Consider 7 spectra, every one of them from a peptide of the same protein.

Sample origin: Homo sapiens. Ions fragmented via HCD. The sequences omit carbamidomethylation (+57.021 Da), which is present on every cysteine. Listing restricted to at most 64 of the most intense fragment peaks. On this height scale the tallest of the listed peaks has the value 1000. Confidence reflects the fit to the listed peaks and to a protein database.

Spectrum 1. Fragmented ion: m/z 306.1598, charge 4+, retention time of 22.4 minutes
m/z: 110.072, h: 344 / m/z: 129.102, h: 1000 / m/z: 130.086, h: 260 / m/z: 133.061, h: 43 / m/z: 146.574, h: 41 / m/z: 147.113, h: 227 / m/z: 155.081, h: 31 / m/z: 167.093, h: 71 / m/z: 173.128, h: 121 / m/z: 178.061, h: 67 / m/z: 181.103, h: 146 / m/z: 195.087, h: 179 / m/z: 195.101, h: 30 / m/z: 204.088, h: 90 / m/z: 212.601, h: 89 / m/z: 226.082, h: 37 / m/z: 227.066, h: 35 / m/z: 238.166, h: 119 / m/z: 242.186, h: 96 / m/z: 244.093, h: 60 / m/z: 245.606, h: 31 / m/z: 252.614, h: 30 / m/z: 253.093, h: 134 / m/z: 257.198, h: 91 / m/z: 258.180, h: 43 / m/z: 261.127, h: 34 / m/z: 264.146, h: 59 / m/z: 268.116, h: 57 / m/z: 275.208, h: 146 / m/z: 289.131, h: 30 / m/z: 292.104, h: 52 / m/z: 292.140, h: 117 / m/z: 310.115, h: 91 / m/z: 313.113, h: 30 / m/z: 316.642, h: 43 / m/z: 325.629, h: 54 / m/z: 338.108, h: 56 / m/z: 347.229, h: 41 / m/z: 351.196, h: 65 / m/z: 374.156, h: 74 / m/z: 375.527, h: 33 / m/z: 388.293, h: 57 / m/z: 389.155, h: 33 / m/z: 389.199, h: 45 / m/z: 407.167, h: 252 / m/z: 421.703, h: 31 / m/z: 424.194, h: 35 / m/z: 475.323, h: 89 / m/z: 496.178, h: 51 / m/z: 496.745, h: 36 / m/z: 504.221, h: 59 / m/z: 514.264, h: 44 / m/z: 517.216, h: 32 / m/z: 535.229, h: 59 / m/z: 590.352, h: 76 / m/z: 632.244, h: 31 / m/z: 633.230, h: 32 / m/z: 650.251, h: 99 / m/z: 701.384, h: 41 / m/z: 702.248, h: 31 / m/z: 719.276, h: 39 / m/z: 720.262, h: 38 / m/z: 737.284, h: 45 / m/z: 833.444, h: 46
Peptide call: PPGHDQDSLKK
Conf.: secure, 99%
Peak assignments: immonium H 110.072 | y1-H2O 129.102 | y1-NH3 130.086 | y1 147.113 | b4++ 195.101 | y4++ 238.166 | b5++ 252.614 | y2-H2O 257.198 | y2-NH3 258.180 | y2 275.208 | internal PGH 292.140 | internal GHD 310.115 | b6++ 316.642 | y6-NH3++ 351.196 | b7++ 374.156 | y10+++ 375.527 | y3 388.293 | b4 389.199 | internal PGHD 407.167 | y4 475.323 | internal HDQD 496.178 | b5 504.221 | y9++ 514.264 | internal PGHDQ 535.229 | y5 590.352 | internal PGHDQD 650.251 | y6-NH3 701.384 | y7 833.444

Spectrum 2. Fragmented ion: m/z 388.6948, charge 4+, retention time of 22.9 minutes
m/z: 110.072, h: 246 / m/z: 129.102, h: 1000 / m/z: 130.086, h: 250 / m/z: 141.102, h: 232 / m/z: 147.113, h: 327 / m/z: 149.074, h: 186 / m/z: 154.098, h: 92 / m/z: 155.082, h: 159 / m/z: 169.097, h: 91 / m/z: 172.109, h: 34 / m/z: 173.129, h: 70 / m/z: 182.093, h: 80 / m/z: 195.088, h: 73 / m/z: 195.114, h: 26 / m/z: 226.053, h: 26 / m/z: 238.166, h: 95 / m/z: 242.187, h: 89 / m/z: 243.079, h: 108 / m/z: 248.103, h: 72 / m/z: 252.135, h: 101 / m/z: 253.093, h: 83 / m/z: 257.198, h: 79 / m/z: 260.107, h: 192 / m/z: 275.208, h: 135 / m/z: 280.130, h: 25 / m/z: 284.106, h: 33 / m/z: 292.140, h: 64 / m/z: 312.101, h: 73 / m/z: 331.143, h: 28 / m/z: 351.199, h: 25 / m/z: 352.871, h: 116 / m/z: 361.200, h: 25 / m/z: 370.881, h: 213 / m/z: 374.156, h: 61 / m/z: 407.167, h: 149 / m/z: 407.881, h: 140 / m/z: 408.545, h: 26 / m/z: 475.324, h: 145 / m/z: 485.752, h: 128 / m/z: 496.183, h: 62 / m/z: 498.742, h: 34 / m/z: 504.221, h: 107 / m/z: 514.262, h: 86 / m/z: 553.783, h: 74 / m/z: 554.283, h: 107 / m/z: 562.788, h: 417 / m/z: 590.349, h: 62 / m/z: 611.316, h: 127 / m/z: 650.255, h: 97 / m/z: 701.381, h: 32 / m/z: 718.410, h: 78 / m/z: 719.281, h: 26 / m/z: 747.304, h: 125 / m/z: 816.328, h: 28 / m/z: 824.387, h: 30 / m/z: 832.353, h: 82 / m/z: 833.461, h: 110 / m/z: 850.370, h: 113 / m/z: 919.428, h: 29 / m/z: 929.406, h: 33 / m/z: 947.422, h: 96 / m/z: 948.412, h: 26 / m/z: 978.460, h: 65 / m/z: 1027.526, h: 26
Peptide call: MQAPPGHDQDSLKK
Conf.: secure, 99%
Peak assignments: immonium H 110.072 | y1-H2O 129.102 | y1-NH3 130.086 | y1 147.113 | y4++ 238.166 | b2-NH3 243.079 | internal PPG 252.135 | y2-H2O 257.198 | b2 260.107 | y2 275.208 | internal PGH 292.140 | b3 331.143 | y6-NH3++ 351.199 | internal PGHD 407.167 | y11+++ 407.881 | y4 475.324 | y8++ 485.752 | internal PPGHD 504.221 | y9++ 514.262 | y10-H2O++ 553.783 | y10++ 562.788 | y5 590.349 | y11++ 611.316 | internal PGHDQD 650.255 | y6-NH3 701.381 | y6 718.410 | y9 1027.526

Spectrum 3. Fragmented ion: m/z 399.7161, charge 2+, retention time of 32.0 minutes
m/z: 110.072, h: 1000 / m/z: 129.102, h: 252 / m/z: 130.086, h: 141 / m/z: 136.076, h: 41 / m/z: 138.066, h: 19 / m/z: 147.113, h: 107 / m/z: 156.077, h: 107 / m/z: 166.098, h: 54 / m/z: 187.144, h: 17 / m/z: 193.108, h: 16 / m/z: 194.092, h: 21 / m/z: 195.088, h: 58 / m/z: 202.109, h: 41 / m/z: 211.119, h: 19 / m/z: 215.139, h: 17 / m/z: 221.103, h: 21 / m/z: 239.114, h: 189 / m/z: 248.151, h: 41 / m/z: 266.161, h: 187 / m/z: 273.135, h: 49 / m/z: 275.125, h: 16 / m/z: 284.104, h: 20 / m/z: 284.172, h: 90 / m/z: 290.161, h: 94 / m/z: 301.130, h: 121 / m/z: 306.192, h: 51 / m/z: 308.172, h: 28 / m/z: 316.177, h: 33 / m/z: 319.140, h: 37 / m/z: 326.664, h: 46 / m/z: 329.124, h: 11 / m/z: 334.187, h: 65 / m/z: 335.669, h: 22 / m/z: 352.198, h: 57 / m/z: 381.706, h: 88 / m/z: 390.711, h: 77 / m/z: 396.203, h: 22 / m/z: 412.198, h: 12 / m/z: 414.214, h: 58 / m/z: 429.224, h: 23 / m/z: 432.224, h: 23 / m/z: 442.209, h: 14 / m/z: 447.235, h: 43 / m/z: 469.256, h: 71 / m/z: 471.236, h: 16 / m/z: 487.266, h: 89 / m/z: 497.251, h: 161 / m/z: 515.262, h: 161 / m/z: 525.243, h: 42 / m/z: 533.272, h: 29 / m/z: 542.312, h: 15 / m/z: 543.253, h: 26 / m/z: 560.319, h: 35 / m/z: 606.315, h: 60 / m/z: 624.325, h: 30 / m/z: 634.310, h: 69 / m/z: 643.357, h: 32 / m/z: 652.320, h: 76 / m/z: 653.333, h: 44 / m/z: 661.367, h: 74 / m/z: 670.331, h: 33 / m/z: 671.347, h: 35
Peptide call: HTLYHK
Conf.: secure, 98%
Peak assignments: immonium H 110.072 | y1-H2O 129.102 | y1-NH3 130.086 | immonium Y 136.076 | y1 147.113 | internal TL-CO 187.144 | a2 211.119 | internal TL 215.139 | b2-H2O 221.103 | b2 239.114 | y2-H2O 266.161 | internal YH-CO 273.135 | y2 284.172 | internal YH 301.130 | b5++ 326.664 | b3-H2O 334.187 | b3 352.198 | p-H2O++ 390.711 | internal LYH 414.214 | y3-H2O 429.224 | y3 447.235 | a4 487.266 | b4-H2O 497.251 | b4 515.262 | y4-H2O 542.312 | y4 560.319 | a5 624.325 | b5-H2O 634.310 | y5-H2O 643.357 | b5 652.320 | y5 661.367

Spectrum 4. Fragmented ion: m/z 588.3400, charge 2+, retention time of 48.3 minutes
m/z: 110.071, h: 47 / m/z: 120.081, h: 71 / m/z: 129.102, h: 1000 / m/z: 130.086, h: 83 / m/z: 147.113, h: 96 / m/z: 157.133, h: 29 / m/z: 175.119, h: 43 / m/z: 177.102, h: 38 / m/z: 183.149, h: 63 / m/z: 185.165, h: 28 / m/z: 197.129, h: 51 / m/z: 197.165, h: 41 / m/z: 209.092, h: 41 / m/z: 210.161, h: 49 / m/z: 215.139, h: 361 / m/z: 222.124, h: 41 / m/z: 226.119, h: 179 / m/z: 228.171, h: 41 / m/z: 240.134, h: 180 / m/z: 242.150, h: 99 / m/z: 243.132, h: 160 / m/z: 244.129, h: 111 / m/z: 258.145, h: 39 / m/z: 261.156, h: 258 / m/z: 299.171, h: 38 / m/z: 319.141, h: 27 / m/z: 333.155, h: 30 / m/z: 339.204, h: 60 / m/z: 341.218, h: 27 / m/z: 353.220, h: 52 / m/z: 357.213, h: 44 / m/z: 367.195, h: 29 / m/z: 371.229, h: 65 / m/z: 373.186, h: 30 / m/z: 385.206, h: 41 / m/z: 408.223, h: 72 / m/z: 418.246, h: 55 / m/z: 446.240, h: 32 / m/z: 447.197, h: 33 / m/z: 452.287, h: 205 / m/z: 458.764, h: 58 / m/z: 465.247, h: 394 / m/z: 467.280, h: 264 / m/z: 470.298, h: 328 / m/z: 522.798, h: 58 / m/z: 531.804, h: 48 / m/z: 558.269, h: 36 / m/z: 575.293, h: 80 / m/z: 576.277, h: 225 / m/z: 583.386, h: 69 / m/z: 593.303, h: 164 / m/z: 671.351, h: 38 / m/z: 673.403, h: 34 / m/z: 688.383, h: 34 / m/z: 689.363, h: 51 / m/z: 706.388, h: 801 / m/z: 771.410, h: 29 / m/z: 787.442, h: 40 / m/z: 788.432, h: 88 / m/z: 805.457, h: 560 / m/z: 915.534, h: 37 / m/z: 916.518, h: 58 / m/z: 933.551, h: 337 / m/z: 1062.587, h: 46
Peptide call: EIKVLQGFNK
Conf.: secure, 98%
Peak assignments: immonium F 120.081 | y1-H2O 129.102 | y1-NH3 130.086 | y1 147.113 | a2 215.139 | internal KV 228.171 | internal LQ 242.150 | b2 243.132 | y2-NH3 244.129 | y2 261.156 | internal LQG 299.171 | internal GFN 319.141 | internal QGF 333.155 | internal VLQ 341.218 | b3-H2O 353.220 | b3 371.229 | y3 408.223 | internal LQGF 446.240 | internal QGFN 447.197 | b4-H2O 452.287 | y8-NH3++ 458.764 | y4 465.247 | y8++ 467.280 | b4 470.298 | y5-NH3 576.277 | b5 583.386 | y5 593.303 | y6-NH3 689.363 | y6 706.388 | y7-NH3 788.432 | y7 805.457 | b8 915.534 | y8-NH3 916.518 | y8 933.551

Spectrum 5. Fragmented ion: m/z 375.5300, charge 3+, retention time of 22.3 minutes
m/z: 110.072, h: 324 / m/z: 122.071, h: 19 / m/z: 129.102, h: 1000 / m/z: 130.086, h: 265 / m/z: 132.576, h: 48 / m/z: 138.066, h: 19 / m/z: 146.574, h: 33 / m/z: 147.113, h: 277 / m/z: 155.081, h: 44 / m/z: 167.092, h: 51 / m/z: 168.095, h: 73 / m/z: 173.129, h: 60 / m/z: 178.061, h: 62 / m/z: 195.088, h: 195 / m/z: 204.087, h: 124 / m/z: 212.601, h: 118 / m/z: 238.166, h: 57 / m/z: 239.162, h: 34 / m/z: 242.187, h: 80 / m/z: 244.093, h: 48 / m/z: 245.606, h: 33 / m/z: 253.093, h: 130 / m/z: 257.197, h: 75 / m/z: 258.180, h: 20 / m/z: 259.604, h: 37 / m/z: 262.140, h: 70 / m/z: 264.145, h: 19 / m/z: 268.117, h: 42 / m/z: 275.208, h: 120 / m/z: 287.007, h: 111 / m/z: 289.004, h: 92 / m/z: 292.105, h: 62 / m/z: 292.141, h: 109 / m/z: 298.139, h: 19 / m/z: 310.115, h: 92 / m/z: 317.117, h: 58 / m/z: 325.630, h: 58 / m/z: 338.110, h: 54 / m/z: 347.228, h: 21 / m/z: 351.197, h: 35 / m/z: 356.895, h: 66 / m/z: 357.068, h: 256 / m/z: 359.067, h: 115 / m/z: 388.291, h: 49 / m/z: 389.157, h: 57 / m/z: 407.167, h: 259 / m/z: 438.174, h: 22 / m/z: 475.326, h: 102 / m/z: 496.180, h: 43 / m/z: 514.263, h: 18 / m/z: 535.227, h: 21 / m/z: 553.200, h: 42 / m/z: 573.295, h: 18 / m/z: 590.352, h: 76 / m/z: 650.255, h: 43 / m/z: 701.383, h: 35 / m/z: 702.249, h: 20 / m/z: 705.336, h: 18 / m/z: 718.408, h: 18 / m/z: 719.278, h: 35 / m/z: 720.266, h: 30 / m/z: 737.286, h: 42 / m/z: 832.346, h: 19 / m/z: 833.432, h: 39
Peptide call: PGHDQDSLKK
Conf.: probable, 90%
Peak assignments: immonium H 110.072 | y1-H2O 129.102 | y1-NH3 130.086 | b3++ 146.574 | y1 147.113 | b2 155.081 | internal GH-CO 167.092 | internal GH 195.088 | b4++ 204.087 | y4++ 238.166 | internal LK 242.187 | internal DQ 244.093 | internal HD 253.093 | y2-H2O 257.197 | y2-NH3 258.180 | b5-NH3++ 259.604 | a3 264.145 | b5++ 268.117 | y2 275.208 | b3 292.141 | internal GHD 310.115 | b6-NH3++ 317.117 | b6++ 325.630 | y6-NH3++ 351.197 | y3 388.291 | b4-H2O 389.157 | b4 407.167 | internal GHDQ 438.174 | y4 475.326 | internal HDQD 496.180 | y9++ 514.263 | b5 535.227 | y5 590.352 | b6 650.255 | y6-NH3 701.383 | y6 718.408 | b7-H2O 719.278 | b7-NH3 720.266 | b7 737.286 | y7 833.432

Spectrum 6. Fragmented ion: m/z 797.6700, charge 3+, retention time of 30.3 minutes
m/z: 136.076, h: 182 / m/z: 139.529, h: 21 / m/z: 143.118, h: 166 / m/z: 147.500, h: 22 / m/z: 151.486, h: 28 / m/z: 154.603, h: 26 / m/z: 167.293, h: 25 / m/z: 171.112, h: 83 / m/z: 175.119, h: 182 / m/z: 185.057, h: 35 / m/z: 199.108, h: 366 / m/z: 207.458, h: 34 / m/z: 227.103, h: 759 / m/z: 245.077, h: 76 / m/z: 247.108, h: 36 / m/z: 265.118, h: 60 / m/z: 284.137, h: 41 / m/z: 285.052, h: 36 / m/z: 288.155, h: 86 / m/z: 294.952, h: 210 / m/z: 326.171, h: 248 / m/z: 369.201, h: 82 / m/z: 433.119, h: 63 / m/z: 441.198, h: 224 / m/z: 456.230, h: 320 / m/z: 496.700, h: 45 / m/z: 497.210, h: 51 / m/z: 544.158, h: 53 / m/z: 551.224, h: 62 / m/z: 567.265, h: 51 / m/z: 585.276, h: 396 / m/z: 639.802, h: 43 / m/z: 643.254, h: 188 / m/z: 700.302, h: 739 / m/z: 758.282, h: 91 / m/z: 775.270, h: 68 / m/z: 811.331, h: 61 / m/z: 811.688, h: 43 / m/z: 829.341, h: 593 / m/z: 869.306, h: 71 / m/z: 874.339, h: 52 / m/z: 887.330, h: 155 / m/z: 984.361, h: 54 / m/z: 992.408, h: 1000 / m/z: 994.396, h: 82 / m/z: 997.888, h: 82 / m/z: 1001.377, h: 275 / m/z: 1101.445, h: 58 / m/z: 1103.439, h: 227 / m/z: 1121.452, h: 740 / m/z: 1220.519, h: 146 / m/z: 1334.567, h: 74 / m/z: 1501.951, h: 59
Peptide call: VAPEVDSDDENVEYEDESGHR
Conf.: secure, 99%
Peak assignments: immonium Y 136.076 | a2 143.118 | b2 171.112 | y1 175.119 | internal PE-CO 199.108 | internal PE 227.103 | internal DE 245.077 | y5-H2O++ 284.137 | internal PEV 326.171 | y3 369.201 | internal DSDD 433.119 | internal PEVD 441.198 | y4 456.230 | y8++ 496.700 | y5-H2O 567.265 | y5 585.276 | internal PEVDSD 643.254 | y6 700.302 | y7-H2O 811.331 | y7 829.341 | y8 992.408 | y17++ 997.888 | y9-H2O 1103.439 | y9 1121.452 | y10 1220.519 | y11 1334.567

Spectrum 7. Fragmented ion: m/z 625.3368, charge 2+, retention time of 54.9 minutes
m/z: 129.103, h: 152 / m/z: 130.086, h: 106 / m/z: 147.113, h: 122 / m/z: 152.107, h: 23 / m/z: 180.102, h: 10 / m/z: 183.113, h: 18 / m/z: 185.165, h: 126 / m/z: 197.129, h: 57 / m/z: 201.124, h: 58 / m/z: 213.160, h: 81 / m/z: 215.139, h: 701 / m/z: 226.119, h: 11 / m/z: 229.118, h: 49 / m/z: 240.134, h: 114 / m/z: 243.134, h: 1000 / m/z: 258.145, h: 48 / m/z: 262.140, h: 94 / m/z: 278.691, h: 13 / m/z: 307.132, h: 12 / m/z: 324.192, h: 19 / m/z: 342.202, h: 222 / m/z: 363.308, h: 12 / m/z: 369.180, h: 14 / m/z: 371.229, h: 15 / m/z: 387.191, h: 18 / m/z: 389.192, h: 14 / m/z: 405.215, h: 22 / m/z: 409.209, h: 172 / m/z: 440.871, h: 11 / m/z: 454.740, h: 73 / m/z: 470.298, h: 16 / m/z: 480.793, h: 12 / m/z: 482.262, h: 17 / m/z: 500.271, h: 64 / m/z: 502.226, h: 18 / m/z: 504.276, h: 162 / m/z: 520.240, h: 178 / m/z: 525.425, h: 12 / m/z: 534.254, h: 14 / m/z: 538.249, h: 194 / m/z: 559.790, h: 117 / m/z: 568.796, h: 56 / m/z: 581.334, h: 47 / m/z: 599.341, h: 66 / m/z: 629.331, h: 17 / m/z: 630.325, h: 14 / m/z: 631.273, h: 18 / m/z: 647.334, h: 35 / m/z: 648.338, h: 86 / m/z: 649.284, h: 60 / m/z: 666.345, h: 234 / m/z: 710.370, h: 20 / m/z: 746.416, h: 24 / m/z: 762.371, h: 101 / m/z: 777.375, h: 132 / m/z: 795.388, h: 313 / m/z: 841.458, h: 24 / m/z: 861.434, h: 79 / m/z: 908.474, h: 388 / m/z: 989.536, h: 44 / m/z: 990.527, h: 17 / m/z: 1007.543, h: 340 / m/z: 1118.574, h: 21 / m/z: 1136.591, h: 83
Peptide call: LEVLEKEFDK
Conf.: secure, 99%
Peak assignments: y1-H2O 129.103 | y1-NH3 130.086 | y1 147.113 | internal VL-CO 185.165 | internal EV-CO 201.124 | internal VL 213.160 | a2 215.139 | internal EV 229.118 | internal EK-H2O 240.134 | b2 243.134 | internal EK 258.145 | y2 262.140 | b3-H2O 324.192 | b3 342.202 | internal LEK 371.229 | internal EKE 387.191 | y6-H2O++ 389.192 | internal KEF 405.215 | y3 409.209 | y7++ 454.740 | internal VLEK 470.298 | internal LEKE 500.271 | y8++ 504.276 | y4-H2O 520.240 | internal EKEF 534.254 | y4 538.249 | y9-H2O++ 559.790 | y9++ 568.796 | y5-H2O 648.338 | y5 666.345 | y6-H2O 777.375 | y6 795.388 | y7 908.474 | y8-H2O 989.536 | y8 1007.543 | y9-H2O 1118.574 | y9 1136.591

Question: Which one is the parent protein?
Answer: Golgi-associated PDZ and coiled-coil motif-containing protein (GOPC, Q9HD26).

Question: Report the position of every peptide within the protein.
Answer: LEVLEKEFDK (34-43), MQAPPGHDQDSLKK (266-279), PPGHDQDSLKK (269-279), PGHDQDSLKK (270-279), VAPEVDSDDENVEYEDESGHR (370-390), EIKVLQGFNK (414-423), HTLYHK (454-459).

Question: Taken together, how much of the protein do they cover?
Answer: 61 of the 462 residues, or 13%.